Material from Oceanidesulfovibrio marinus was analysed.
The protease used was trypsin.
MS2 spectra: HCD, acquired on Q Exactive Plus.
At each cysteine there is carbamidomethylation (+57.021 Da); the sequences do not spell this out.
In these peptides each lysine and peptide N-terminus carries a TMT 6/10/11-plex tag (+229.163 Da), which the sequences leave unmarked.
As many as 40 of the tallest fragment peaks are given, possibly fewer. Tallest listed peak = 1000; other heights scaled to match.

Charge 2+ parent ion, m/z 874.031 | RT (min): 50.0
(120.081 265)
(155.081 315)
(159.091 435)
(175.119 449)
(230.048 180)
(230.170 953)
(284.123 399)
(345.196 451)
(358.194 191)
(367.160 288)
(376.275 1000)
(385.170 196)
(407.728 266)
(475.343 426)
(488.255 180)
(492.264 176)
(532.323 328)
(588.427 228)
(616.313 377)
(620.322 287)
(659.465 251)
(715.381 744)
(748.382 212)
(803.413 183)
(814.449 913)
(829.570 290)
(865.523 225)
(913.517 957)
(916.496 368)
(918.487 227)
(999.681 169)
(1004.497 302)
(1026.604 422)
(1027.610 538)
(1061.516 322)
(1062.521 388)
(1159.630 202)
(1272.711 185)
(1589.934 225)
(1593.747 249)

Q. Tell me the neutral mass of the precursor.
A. 1746.047 Da; that is (m/z − 1.00728) times 2.

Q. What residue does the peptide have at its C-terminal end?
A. K, that is, lysine.

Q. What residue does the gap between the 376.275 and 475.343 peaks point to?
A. The residue mass of valine (V) is 99.068, which matches the gap of 99.068.

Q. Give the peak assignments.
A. 120.081 imm F; 230.170 tag ion; 345.196 b1; 376.275 y1; 475.343 y2; 492.264 b2; 588.427 y3; 620.322 b3; 659.465 y4; 748.382 b5; 829.570 y6; 918.487 b7; 999.681 y8; 1159.630 b10; 1272.711 b11

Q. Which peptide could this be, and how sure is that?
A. DFQGAGLGLAIVK - very strong, 99%
Probably mixed in: EEQVVVIPGETFGPSCQPFIR (3+), giving 175.119 y1; 488.255 b2; 532.323 y4; 616.313 b3; 715.381 b4; 814.449 b5; 913.517 b6; 1004.497 y8; 1026.604 b7; 1061.516 y9